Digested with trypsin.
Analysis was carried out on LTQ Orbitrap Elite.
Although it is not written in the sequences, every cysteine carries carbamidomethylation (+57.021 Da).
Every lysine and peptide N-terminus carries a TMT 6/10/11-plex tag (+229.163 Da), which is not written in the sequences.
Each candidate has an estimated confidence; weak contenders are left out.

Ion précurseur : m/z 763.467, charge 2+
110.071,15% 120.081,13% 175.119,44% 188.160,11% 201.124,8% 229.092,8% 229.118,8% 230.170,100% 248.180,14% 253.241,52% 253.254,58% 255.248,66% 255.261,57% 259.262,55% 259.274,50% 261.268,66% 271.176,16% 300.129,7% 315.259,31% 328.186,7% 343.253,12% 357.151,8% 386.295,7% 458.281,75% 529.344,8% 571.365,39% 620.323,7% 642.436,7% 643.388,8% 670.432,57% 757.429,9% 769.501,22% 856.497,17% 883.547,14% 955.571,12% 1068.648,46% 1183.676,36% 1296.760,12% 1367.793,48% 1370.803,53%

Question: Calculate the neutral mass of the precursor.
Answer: 1524.919 Da, the result of (m/z minus 1.00728) times 2.

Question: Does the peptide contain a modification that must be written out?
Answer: No, nothing to report.

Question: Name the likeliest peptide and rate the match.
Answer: IDIVVNNAGILR - confident

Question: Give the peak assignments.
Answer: y1 +R = 175.12; y5 = 529.34; y6 +N = 643.39; y7 +N = 757.43; y8 +V = 856.50; y9 +V = 955.57; y10 +I = 1068.65; y11 +D = 1183.68; b1 +I = 343.25; b2 +D = 458.28; b3 +I = 571.37; b4 +V = 670.43; b5 +V = 769.50; b6 +N = 883.55; y2-NH3 = 271.18; a1 = 315.26; a4 = 642.44; internal-NNA = 300.13; internal-DIV = 328.19; internal-NNAG = 357.15; whole tag = 230.17